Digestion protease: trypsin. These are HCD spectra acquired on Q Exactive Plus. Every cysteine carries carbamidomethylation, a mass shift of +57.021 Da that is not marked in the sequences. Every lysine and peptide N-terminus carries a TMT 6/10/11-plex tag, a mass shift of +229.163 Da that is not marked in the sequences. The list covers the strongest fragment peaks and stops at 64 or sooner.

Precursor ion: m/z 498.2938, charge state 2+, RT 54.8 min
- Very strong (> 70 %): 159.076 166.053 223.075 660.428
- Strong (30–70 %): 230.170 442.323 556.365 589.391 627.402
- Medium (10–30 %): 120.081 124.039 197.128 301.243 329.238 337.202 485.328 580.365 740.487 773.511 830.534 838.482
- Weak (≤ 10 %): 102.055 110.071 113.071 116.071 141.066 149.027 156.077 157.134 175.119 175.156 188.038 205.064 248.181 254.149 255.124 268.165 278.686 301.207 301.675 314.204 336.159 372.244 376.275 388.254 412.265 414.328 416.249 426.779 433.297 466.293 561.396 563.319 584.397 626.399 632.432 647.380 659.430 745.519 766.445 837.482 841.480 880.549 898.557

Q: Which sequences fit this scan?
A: VLFALGM[+15.9949], 99%

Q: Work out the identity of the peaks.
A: y1+ at 166.05, y2+ at 223.08, y3+ at 336.16, b1+ at 329.24, b2+ at 442.32, b3+ at 589.39, b4+ at 660.43, b5+ at 773.51, b6+ at 830.53, y1-CH4SO+ at 102.06, y2-CH4SO+ at 159.08, y2-H2O+ at 205.06, a1+ at 301.24, a2+ at 414.33, a3+ at 561.40, a4+ at 632.43, a5+ at 745.52, parent-CH4SO++ at 466.29, immonium F at 120.08, whole tag at 230.17

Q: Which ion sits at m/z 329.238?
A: Assignment for m/z 329.238: b1+, i.e. the first residue (V), charge 1+.

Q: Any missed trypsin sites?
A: No.